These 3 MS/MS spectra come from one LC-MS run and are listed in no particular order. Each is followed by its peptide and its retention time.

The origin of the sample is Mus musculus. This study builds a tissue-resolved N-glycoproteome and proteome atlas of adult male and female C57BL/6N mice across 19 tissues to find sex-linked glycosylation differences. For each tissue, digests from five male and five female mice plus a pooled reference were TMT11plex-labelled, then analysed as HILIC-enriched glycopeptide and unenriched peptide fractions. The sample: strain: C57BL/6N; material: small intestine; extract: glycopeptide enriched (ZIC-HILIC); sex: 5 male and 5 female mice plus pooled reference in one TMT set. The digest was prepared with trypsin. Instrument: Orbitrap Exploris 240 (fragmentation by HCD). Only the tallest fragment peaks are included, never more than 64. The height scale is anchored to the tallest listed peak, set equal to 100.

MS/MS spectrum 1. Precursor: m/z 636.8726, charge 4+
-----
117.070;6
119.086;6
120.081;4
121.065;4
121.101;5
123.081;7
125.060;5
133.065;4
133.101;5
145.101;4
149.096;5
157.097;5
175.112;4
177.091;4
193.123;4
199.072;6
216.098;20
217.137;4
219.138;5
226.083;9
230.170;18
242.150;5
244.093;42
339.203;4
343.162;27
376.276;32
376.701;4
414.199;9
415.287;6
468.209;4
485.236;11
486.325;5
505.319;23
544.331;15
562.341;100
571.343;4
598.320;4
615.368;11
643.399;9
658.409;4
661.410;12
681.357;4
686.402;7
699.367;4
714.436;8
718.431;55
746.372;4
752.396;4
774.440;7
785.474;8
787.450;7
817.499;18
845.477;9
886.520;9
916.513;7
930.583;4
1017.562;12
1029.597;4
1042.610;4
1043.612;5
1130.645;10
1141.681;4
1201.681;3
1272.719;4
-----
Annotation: 157.097 = int. VG, 216.098 = a2, 226.083 = b2-18, 230.170 = cleaved tag, 242.150 = int. VAA, 244.093 = b2, 343.162 = b3, 376.276 = y1, 414.199 = b4, 415.287 = int. GK(+229.16), 468.209 = b5-17, 485.236 = b5, 486.325 = int. AGK(+229.16), 505.319 = y2, 544.331 = y3-18, 562.341 = y3, 598.320 = b6, 615.368 = int. AGK(+229.16)E, 643.399 = y4-18, 661.410 = y4, 681.357 = b7-18, 699.367 = b7, 718.431 = y5, 752.396 = b8-18, 817.499 = y6, 930.583 = y7, 1043.612 = y8-18, 1272.719 = y10-17
ID: NEVAALTAAGK(+229.16)EVMIVGVGEK(+229.16) (prob. 99%)
Eluted at 66.3 min

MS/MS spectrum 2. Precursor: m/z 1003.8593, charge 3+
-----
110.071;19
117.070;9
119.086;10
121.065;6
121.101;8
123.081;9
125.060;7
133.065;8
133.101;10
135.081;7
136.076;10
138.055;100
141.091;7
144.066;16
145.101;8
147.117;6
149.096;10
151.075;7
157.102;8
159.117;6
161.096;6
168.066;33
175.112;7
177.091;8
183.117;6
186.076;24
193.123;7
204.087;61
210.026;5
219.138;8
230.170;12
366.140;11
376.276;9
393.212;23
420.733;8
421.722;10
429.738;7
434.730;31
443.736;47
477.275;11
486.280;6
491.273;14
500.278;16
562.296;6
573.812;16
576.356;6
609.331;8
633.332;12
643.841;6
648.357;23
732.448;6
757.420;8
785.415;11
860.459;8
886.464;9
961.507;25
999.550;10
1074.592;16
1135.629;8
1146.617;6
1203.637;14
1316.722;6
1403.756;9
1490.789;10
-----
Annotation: 110.071 = immonium H, 230.170 = cleaved tag, 393.212 = b5(2+), 434.730 = b6-18(2+), 443.736 = b6(2+), 491.273 = b7-18(2+), 500.278 = b7(2+), 562.296 = y5, 573.812 = b8(2+), 609.331 = b9(2+), 633.332 = y6, 643.841 = b10-18(2+), 648.357 = b4, 757.420 = a5, 785.415 = b5, 860.459 = y8, 886.464 = b6, 961.507 = y9, 999.550 = b7, 1074.592 = y10, 1146.617 = b8, 1203.637 = y11, 1316.722 = y12, 1403.756 = y13, 1490.789 = y14
ID: (+229.16)-FAAEHTIFASNTSSLQ(+0.98)ITNIANATTR (prob. 99%)
Eluted at 62.9 min

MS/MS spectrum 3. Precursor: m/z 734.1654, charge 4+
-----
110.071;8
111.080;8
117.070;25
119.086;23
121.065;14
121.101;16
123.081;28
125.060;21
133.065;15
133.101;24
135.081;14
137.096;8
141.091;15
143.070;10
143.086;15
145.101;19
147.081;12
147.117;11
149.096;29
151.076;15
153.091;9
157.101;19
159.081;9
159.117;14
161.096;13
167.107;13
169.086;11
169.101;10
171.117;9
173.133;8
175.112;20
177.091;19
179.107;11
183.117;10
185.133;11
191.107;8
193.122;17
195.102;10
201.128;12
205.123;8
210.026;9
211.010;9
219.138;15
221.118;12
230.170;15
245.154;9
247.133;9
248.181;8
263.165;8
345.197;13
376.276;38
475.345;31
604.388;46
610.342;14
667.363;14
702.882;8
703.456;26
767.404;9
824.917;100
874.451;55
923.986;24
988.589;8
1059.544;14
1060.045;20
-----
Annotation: 230.170 = cleaved tag, 345.197 = b1, 376.276 = y1, 475.345 = y2, 604.388 = y3, 610.342 = b7(2+), 667.363 = b8(2+), 702.882 = b9(2+), 703.456 = y4, 767.404 = b10(2+), 824.917 = b11(2+), 874.451 = b12(2+), 923.986 = b13(2+), 988.589 = y7, 1059.544 = b16(2+), 1060.045 = b16(2+) isotope
ID: (+229.16)-N(+0.98)GEK(+229.16)MSINAEDVVVGDLVEVK(+229.16) (prob. 98%)
Eluted at 68.5 min